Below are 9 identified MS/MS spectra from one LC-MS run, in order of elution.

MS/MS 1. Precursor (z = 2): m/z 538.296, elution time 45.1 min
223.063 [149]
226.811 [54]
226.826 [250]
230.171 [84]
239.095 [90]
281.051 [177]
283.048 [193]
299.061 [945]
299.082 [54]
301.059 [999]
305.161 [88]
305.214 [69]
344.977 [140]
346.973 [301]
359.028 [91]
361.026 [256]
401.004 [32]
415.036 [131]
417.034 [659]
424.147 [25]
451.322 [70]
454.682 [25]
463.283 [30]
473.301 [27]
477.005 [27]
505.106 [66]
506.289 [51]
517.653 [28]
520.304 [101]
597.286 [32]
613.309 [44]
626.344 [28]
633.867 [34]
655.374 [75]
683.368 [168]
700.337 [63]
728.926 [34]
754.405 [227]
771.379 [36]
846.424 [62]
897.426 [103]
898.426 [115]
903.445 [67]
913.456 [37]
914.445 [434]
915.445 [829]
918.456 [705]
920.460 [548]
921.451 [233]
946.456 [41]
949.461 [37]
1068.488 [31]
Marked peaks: 613.31 [y5], 700.34 [y6], 463.28 [b2], 520.30 [b3], 683.37 [b4], 754.41 [b5], 305.16 [y2-NH3], 655.37 [a4], 305.21 [intact tag]
Interpretation: [TMTpro]-ASGYAFR, 0.90
Monoisotopic mass: 1074.5783 Da; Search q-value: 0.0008; Species: Bdellovibrio bacteriovorus

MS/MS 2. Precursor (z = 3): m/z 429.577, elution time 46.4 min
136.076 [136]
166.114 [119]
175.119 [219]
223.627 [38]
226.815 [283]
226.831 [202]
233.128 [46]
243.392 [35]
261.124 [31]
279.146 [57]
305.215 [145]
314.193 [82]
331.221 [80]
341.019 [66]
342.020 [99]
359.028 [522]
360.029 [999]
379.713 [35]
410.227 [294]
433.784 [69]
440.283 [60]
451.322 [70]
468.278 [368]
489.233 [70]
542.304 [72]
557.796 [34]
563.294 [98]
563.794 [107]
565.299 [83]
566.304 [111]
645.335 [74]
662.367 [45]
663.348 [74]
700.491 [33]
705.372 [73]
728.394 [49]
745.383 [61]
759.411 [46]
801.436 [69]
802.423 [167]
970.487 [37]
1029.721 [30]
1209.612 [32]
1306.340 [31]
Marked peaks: 175.12 [y1], 331.22 [y2], 166.11 [y2 2+], 223.63 [y3 2+], 410.23 [y6 2+], 468.28 [b1], 728.39 [b3], 314.19 [y2-NH3], 542.30 [y4-NH3], 705.37 [y5-NH3], 801.44 [y6-H2O], 802.42 [y6-NH3], 440.28 [a1], 489.23 [int(PYLD)], 645.34 [int(PYLDR)], 136.08 [immonium Y], 305.22 [intact tag]
Interpretation: [TMTpro]-YPYLDRR, 0.95
Monoisotopic mass: 1285.7104 Da; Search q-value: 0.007; Species: Bdellovibrio bacteriovorus

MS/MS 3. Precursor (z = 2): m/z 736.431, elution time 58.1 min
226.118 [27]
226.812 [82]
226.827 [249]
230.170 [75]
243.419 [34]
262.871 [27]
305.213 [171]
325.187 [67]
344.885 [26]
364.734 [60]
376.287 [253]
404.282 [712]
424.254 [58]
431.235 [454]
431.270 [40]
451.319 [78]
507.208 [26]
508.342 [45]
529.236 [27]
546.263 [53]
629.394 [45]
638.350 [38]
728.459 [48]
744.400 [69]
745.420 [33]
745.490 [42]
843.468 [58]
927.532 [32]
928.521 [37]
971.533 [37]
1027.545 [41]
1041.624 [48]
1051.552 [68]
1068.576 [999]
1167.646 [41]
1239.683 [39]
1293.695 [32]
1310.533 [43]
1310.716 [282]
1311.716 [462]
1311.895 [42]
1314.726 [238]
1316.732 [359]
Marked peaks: 431.24 [y4], 546.26 [y5], 744.40 [y7], 843.47 [y8], 971.53 [y9], 1068.58 [y10], 404.28 [b1], 629.39 [b3], 728.46 [b4], 1041.62 [b7], 529.24 [y5-NH3], 1051.55 [y10-NH3], 376.29 [a1], 226.12 [int(PQ)], 325.19 [int(PQV)], 424.25 [int(PQVV)], 638.35 [int(PQVVVD)], 305.21 [intact tag]
Interpretation: [TMTpro]-VPQVVVDAQGR, 0.99
Monoisotopic mass: 1470.8479 Da; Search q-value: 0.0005; Species: Bdellovibrio bacteriovorus

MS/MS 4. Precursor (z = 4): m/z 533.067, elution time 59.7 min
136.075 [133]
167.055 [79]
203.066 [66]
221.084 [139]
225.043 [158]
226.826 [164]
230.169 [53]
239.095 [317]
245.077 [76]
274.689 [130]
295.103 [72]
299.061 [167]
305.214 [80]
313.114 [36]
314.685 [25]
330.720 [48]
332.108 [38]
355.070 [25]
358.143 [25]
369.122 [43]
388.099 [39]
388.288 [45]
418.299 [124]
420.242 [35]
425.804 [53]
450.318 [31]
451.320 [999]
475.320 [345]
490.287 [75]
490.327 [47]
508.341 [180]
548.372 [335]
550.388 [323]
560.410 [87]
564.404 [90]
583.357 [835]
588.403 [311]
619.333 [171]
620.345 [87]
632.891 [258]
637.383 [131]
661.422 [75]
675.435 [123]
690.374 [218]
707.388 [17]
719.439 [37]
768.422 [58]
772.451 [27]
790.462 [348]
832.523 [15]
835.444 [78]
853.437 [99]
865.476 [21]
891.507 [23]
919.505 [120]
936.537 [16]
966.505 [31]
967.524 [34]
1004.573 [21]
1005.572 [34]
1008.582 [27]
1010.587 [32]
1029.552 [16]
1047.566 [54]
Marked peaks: 451.32 [y1], 508.34 [y2], 637.38 [y3], 768.42 [y4], 865.48 [y5], 425.80 [b2 2+], 490.33 [b3 2+], 583.36 [b5 2+], 632.89 [b6 2+], 358.14 [int(PME)], 305.21 [intact tag]
Interpretation: [TMTpro]-K[TMTpro]IEADVPMEGK[TMTpro], 0.99
Monoisotopic mass: 2128.2384 Da; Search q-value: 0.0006; Species: Bdellovibrio bacteriovorus

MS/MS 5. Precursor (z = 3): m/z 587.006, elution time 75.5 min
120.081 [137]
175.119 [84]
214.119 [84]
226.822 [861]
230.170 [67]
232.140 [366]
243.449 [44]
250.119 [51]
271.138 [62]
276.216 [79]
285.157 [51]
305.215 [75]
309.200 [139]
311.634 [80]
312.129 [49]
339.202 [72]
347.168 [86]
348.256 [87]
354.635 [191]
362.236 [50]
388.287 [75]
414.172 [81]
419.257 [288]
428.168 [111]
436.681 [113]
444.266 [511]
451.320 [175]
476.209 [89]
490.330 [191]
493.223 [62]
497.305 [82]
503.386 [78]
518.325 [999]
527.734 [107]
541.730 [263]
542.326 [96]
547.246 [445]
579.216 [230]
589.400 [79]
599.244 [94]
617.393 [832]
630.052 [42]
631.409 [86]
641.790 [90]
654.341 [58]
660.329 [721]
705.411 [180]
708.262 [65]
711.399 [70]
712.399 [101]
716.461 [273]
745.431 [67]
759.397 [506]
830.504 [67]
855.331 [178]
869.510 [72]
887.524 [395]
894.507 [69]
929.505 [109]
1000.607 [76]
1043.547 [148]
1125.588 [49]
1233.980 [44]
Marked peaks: 175.12 [y1], 232.14 [y2], 347.17 [y3], 476.21 [y4], 547.25 [y5], 660.33 [y6], 759.40 [y7], 929.51 [y9], 1043.55 [y10], 419.26 [b1], 518.33 [b2], 617.39 [b3], 716.46 [b4], 830.50 [b5], 887.52 [b6], 1000.61 [b7], 1125.59 [y11-NH3], 869.51 [b6-H2O], 490.33 [a2], 589.40 [a3], 214.12 [int(VN)], 271.14 [int(VNG)], 285.16 [int(NGL)], 305.22 [intact tag]
Interpretation: [TMTpro]-NVVVNGLVLAEDGR, 0.99
Monoisotopic mass: 1757.9960 Da; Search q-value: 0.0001; Species: Bdellovibrio bacteriovorus

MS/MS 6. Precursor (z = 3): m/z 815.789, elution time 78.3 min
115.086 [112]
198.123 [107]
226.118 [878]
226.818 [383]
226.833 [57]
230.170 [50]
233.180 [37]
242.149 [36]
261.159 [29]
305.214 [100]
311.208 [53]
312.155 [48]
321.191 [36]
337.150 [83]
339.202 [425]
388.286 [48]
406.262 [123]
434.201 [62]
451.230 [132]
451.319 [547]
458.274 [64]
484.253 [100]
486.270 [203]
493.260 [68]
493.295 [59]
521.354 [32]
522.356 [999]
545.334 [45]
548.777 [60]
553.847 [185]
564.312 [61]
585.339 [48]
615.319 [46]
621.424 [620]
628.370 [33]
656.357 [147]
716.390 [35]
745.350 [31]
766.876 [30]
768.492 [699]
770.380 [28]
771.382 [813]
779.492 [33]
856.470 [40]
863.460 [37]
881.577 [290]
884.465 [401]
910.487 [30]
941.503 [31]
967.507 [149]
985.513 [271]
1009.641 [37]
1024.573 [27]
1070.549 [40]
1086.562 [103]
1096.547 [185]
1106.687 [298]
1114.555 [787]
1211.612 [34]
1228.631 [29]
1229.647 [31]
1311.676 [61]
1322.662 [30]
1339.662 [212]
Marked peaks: 451.32 [y1], 522.36 [y2], 621.42 [y3], 768.49 [y4], 881.58 [y5], 1009.64 [y6], 1106.69 [y7], 553.85 [y7 2+], 406.26 [b1], 493.30 [b2], 656.36 [b3], 771.38 [b4], 884.47 [b5], 985.51 [b6], 1114.56 [b7], 1211.61 [b8], 1339.66 [b9], 545.33 [y7-NH3 2+], 967.51 [b6-H2O], 1096.55 [b7-H2O], 856.47 [a5], 1086.56 [a7], 1311.68 [a9], 198.12 [int(PQ-CO)], 226.12 [int(PQ)], 242.15 [int(QL)], 261.16 [int(LF)], 339.20 [int(PQL)], 451.23 [int(PQPQ)], 486.27 [int(PQLF)], 564.31 [int(PQPQL)], 585.34 [int(PQLFV)], 305.21 [intact tag]
Interpretation: [TMTpro]-TSYDITEPQPQLFVAK[TMTpro], 0.99
Monoisotopic mass: 2444.3448 Da; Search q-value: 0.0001; Species: Bdellovibrio bacteriovorus

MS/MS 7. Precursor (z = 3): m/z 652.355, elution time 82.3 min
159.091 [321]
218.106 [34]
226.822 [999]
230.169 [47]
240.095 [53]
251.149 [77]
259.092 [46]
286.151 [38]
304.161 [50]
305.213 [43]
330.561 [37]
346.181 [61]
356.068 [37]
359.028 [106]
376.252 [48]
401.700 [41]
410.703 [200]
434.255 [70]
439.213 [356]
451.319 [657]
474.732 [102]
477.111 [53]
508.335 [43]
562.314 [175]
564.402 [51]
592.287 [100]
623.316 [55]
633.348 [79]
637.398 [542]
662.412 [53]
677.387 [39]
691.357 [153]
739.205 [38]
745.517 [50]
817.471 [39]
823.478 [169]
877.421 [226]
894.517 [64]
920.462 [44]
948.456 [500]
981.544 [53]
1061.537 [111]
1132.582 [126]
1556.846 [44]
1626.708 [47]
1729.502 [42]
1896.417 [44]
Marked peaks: 451.32 [y1], 637.40 [y2], 823.48 [y3], 894.52 [y4], 434.26 [b1], 562.31 [b3], 691.36 [b4], 877.42 [b6], 948.46 [b7], 1061.54 [b8], 1132.58 [b9], 920.46 [a7], 259.09 [int(EE)], 159.09 [immonium W], 305.21 [intact tag]
Interpretation: [TMTpro]-EGAEEGALAWWK[TMTpro], 0.99
Monoisotopic mass: 1954.0446 Da; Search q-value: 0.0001; Species: Bdellovibrio bacteriovorus

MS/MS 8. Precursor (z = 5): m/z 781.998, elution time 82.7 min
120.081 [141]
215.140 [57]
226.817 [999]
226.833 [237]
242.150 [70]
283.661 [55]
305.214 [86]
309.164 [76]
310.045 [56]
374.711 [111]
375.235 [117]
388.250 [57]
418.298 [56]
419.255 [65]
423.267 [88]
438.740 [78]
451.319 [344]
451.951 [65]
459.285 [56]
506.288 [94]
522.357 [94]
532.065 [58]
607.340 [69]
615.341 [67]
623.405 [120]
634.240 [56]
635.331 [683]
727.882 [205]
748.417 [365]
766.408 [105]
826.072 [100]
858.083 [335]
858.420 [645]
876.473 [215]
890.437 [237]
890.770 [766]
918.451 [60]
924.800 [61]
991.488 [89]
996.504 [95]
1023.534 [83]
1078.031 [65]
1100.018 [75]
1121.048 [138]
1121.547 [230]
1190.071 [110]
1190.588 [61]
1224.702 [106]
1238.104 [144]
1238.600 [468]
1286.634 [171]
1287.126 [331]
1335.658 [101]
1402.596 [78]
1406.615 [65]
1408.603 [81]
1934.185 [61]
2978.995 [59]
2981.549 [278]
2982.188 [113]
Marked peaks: 375.24 [y3], 727.88 [y13 2+], 1121.05 [y19 2+], 1238.10 [y21 2+], 1286.63 [y22 2+], 858.08 [y22 3+], 890.44 [y23 3+], 419.26 [b1], 506.29 [b2], 635.33 [b3], 748.42 [b4], 876.47 [b5], 1023.53 [b6], 858.42 [y8-H2O], 607.34 [a3], 120.08 [immonium F], 305.21 [intact tag], 1121.55 [y19 2+ isotope], 1287.13 [y22 2+ isotope]
Interpretation: [TMTpro]-NSEIQFLTPPPHSYYEMIPERVPGVTEDISR, 0.90
Monoisotopic mass: 3904.9630 Da; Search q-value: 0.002; Species: Bdellovibrio bacteriovorus

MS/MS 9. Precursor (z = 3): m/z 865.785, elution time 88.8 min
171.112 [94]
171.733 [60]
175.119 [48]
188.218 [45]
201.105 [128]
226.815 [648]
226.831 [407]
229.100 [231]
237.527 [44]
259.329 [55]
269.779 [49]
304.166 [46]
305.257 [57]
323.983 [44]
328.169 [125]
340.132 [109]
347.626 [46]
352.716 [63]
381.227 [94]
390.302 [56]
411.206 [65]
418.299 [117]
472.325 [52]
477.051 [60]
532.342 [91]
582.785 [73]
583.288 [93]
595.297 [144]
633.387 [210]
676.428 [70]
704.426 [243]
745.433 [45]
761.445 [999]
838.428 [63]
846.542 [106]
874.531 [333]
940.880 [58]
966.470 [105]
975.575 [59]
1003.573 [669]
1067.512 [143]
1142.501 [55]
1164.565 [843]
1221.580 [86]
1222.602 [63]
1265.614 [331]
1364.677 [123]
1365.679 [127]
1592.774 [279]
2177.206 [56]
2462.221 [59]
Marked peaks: 175.12 [y1], 595.30 [y4], 966.47 [y7], 1067.51 [y8], 1164.57 [y9], 582.79 [y9 2+], 1265.61 [y10], 1364.68 [y11], 1592.77 [y13], 418.30 [b1], 532.34 [b2], 633.39 [b3], 704.43 [b4], 761.45 [b5], 874.53 [b6], 1003.57 [b7], 390.30 [a1], 676.43 [a4], 975.58 [a7], 171.11 [int(GI)], 201.11 [int(PM-CO)], 229.10 [int(PM)], 328.17 [int(PMV)], 583.29 [y9 2+ isotope], 1365.68 [y11 isotope]
Interpretation: [TMTpro]-INTAGIEPMVTPTEIEAYWR, 0.99
Monoisotopic mass: 2594.3375 Da; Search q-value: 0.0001; Species: Bdellovibrio bacteriovorus

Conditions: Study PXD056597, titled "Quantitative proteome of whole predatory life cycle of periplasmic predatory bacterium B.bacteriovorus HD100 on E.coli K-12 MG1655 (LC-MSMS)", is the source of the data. Sample source (organism): Bdellovibrio bacteriovorus HD100. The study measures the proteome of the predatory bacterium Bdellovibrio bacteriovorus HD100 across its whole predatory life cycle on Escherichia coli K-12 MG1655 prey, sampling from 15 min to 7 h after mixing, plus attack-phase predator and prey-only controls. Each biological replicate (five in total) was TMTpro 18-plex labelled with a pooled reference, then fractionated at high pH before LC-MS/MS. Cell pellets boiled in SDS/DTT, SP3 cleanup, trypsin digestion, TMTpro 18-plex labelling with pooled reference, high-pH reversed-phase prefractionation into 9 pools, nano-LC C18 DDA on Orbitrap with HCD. Digestion protease: trypsin. The mass spectrometer used for acquisition was Orbitrap Fusion Lumos.